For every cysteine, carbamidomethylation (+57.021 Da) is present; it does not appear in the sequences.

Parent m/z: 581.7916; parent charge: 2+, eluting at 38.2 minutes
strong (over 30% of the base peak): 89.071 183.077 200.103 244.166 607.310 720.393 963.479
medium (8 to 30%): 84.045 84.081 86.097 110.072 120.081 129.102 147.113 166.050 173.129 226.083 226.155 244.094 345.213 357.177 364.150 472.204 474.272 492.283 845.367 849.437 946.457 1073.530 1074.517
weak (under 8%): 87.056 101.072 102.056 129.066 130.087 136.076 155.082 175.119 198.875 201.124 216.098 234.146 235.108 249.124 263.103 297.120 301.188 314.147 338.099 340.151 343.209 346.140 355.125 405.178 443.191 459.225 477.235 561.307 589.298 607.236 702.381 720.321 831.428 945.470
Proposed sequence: AQNEIDFTPK (high)
Modified residues: none
Molecular formula: C51H79N13O18
Monoisotopic mass: 1161.5666 Da
Precursor mass error: +1.8 ppm
Bonds covered: 8 of 9
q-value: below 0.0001
Identified fragments: 147.113 [y1], 244.166 [y2], 345.213 [y3], 492.283 [y4], 607.310 [y5], 720.393 [y6], 849.437 [y7], 963.479 [y8], 200.103 [b2], 314.147 [b3], 443.191 [b4], 129.102 [y1-H2O], 130.087 [y1-NH3], 226.155 [y2-H2O], 474.272 [y4-H2O], 589.298 [y5-H2O], 702.381 [y6-H2O], 831.428 [y7-H2O], 945.470 [y8-H2O], 946.457 [y8-NH3], 1073.530 [y9-H2O], 1074.517 [y9-NH3], 183.077 [b2-NH3], 297.120 [b3-NH3], 216.098 [int(NE-CO)], 226.083 [int(NE-H2O)], 235.108 [int(DF-CO)], 244.094 [int(NE)], 249.124 [int(FT)], 263.103 [int(DF)], 346.140 [int(DFT-H2O)], 357.177 [int(NEI)], 364.150 [int(DFT)], 472.204 [int(NEID)], 477.235 [int(IDFT)], 84.045 [imm(E-H2O)], 84.081 [imm(K-NH3)], 86.097 [imm(L/I)], 87.056 [imm(N)], 101.072 [imm(Q)], 102.056 [imm(E)], 120.081 [imm(F)]

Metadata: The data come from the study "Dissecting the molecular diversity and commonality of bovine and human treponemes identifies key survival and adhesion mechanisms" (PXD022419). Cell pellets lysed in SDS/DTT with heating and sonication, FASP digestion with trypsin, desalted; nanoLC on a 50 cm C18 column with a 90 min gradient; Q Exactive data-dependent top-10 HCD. Sample details: organism: Treponema phagedenis; material: cell pellet. Proteolysis was carried out with trypsin. Acquisition instrument: Q Exactive.